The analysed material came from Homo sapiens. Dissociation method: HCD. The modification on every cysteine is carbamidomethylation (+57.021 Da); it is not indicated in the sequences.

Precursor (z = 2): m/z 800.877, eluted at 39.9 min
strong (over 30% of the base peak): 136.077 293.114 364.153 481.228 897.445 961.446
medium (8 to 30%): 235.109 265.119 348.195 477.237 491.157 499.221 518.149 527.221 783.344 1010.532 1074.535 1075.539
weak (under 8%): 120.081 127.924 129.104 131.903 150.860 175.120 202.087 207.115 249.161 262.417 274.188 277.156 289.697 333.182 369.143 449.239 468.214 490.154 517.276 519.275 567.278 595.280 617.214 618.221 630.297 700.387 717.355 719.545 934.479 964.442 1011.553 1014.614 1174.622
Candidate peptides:
#1 YEAYLPM[+15.9949]AENEVR (confidence 0.99)
Modifications: oxidation on M7
Chemical formula: C70H105N17O24S
Matched intensity: 74%
From protein: Molybdopterin synthase catalytic subunit (MOCS2, O96007)
Location: 92-104
Precursor neutral mass: 1599.739 Da
Order taken from the database: Y1-E2, P6-M7, A8-E9, N10-E11
Peaks accounted for: 136.077: immonium Y, 175.120: y1, 207.115: int(AY-CO), 235.109: int(AY), 249.161: int(YL-CO), 265.119: a2, 274.188: y2, 277.156: int(YL), 293.114: b2, 348.195: int(AYL), 364.153: b3, 477.237: int(EAYL), 481.228: y8++, 499.221: a4, 517.276: y4, 527.221: b4, 717.355: y6, 897.445: y8-CH4SO, 961.446: y8, 1010.532: y9-CH4SO, 1074.535: y9